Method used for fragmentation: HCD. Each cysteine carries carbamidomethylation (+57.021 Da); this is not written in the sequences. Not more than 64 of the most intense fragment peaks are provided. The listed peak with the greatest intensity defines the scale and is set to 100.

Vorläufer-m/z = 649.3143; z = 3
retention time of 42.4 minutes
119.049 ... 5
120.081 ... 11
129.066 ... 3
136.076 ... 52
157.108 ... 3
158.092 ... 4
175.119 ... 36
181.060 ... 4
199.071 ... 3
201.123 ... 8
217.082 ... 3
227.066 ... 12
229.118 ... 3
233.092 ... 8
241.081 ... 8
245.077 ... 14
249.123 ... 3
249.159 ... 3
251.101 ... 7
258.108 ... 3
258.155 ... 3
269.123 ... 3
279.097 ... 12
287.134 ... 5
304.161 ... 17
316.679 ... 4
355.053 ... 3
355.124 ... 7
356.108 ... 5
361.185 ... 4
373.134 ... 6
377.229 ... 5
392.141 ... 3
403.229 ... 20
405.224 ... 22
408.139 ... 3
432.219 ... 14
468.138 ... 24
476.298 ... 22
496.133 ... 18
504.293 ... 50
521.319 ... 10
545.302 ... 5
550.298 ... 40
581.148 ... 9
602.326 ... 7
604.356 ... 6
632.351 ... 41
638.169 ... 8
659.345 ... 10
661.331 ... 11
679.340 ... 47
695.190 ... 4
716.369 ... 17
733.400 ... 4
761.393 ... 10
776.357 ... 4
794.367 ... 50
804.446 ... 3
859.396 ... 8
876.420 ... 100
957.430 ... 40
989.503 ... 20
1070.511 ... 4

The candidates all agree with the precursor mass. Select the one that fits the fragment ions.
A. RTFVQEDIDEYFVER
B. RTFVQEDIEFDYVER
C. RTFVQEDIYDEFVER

Chosen: C (RTFVQEDIYDEFVER).

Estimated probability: 0.99
Peaks accounted for:
m/z 175.119: y1+
m/z 304.161: y2+
m/z 403.229: y3+
m/z 550.298: y4+
m/z 679.340: y5+
m/z 794.367: y6+
m/z 957.430: y7+
m/z 1070.511: y8+
m/z 258.155: b2+
m/z 405.224: b3+
m/z 504.293: b4+
m/z 632.351: b5+
m/z 316.679: b5++
m/z 761.393: b6+
m/z 876.420: b7+
m/z 989.503: b8+
m/z 157.108: y1-H2O+
m/z 158.092: y1-NH3+
m/z 287.134: y2-NH3+
m/z 661.331: y5-H2O+
m/z 776.357: y6-H2O+
m/z 859.396: b7-NH3+
m/z 377.229: a3+
m/z 476.298: a4+
m/z 604.356: a5+
m/z 733.400: a6+
m/z 201.123: DI-CO internal
m/z 217.082: ED-CO internal
m/z 227.066: ED-H2O internal
m/z 229.118: DI internal
m/z 245.077: ED internal
m/z 249.123: TF internal
m/z 251.101: YD-CO internal
m/z 258.108: QE internal
m/z 279.097: YD internal
m/z 355.124: QED-H2O internal
m/z 373.134: QED internal
m/z 408.139: YDE internal
m/z 120.081: immonium F
m/z 136.076: immonium Y